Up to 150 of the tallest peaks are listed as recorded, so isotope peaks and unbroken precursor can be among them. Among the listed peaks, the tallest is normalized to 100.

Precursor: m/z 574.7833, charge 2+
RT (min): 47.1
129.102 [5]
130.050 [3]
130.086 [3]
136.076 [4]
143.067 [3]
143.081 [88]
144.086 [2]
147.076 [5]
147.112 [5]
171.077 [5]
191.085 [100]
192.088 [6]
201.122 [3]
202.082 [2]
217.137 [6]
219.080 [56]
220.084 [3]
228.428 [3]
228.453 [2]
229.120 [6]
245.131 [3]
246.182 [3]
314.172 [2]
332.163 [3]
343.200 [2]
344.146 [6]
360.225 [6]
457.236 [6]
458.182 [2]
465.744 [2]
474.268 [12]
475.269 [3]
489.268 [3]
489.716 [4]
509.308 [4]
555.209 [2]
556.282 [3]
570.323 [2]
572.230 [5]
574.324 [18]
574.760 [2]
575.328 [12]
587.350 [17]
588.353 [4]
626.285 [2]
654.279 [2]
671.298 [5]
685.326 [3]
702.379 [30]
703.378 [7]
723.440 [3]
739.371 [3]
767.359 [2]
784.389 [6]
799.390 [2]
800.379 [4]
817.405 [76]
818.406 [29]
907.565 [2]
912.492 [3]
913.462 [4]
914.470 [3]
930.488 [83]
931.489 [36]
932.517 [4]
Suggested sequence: SMLDDLNNVK
Confidence: secure, 99%
Modified residues: none
Monoisotopic mass: 1147.5543 Da
Bond coverage: 8 of 9
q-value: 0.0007
Peptide ends: one end was not made by the enzyme
Residues the ladder does not order: S1-M2
Annotation: a2 = 191.085 | y8 = 930.488 | y7 = 817.405 | b2 = 219.080 | y8 M+1 = 931.489 | y6 = 702.379 | y7 M+1 = 818.406 | y5 = 587.350 | y4 = 474.268 | y6 M+1 = 703.378 | internal-ML-28 = 217.137 | y4-17 = 457.236 | internal-LD = 229.120 | internal-LDD = 344.146 | y3 = 360.225 | a2 M+1 = 192.088 | y1-18 = 129.102 | y1 = 147.112 | y8-17 = 913.462 | y7-17 = 800.379 | y5 M+1 = 588.353 | y4 M+1 = 475.269 | b2 M+1 = 220.084 | internal-LD-28 = 201.122 | b3 = 332.163 | y2 = 246.182 | internal-ML = 245.131 | y8-17 M+1 = 914.470 | y1-17 = 130.086 | y7-18 = 799.390 | y8^2+ = 465.744 | y5-17 = 570.323 | y3-17 = 343.200

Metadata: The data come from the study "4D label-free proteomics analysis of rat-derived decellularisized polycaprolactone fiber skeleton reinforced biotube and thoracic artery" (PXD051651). This one is from Rattus norvegicus. The sample: material: decellularized polycaprolactone fiber reinforced biotube. For digestion, trypsin was used. Data were collected with HCD fragmentation on Orbitrap Fusion.